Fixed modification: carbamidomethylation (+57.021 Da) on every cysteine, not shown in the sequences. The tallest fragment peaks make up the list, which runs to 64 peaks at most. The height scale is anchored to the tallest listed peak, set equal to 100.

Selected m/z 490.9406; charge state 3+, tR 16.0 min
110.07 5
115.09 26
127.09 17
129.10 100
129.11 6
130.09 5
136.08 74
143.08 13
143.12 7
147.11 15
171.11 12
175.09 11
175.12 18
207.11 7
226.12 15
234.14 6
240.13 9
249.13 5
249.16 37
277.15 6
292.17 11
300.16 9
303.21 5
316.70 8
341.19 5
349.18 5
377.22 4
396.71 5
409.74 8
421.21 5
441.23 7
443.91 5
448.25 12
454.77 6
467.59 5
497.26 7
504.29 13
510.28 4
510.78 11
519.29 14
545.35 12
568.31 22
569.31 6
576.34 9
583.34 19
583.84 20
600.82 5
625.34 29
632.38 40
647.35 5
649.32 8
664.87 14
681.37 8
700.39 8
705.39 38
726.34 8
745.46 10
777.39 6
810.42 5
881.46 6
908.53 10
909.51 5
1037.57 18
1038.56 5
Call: AAYKEYISNKRK (confidence 99%)
Formula: C66H107N19O19
Precursor error: +0.6 ppm
Protein: Nucleolar transcription factor 1 (UBTF, P17480)
Protein's organism: Homo sapiens
Measured neutral mass: 1469.800 Da
Order not shown by the fragments: N9-K10
Peak identities: 147.11 y1; 303.21 y2; 545.35 y4; 632.38 y5; 316.70 y5^2; 745.46 y6; 908.53 y7; 454.77 y7^2; 1037.57 y8; 519.29 y8^2; 583.34 y9^2; 664.87 y10^2; 700.39 y11^2; 143.08 b2; 726.34 b6; 129.10 y1-H2O; 130.09 y1-NH3; 510.28 y8-H2O^2; 510.78 y8-NH3^2; 115.09 a2; 421.21 internal YKE; 129.11 immonium R; 136.08 immonium Y; 583.84 y9^2 isotope

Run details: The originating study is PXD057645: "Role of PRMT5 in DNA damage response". The biological source of the sample is Homo sapiens. Sample details: treatment: untreated. Digestion enzyme: trypsin. Instrument: Orbitrap Exploris 240; fragmentation: HCD.